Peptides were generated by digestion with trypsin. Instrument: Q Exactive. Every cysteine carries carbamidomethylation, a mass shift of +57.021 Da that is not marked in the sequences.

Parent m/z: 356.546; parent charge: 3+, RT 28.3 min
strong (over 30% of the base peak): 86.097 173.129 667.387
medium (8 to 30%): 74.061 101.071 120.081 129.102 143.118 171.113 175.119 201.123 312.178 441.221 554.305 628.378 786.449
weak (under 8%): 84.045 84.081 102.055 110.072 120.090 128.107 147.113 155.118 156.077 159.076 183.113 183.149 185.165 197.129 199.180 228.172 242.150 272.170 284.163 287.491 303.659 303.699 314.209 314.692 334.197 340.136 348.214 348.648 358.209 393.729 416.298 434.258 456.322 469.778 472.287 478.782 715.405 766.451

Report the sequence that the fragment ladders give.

The precursor ion (m/z 356.546, charge 3+) has a neutral mass of 1066.616 Da.

y series, reading in from the C-terminus, initial value water plus a proton (19.018):
y1 175.119: +156.101 = R
y2 312.178: +137.059 = H
y3 441.221: +129.043 = E
y4 554.305: +113.084 = L/I
y5 667.387: +113.082 = L/I
y6 766.451: +99.064 = V
Delta mass, final y ion to intact peptide (MH+): 301.17 = a gap of unknown composition

Together the steps give [301.17]VLLEHR, with each open stretch written as its mass. Any L could be I.

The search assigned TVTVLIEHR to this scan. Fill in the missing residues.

- TVT: calculated 301.164, observed 301.17
Whole peptide: calculated 1066.613 Da, measured 1066.616.

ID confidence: 0.99
Assignments:
175.119: y1
312.178: y2
441.221: y3
554.305: y4
667.387: y5
334.197: y5++
766.451: y6
434.258: y7++
201.123: b2
183.113: b2-H2O
284.163: b3-H2O
74.061: a1
173.129: a2
314.209: internal TVL
84.045: imm E-H2O
86.097: imm L/I
102.055: imm E
110.072: imm H
Probable co-eluting peptide: IGLASPDKIR (3+), giving b2 171.113, y3 416.298, y5 628.378, y6 715.405, y7 786.449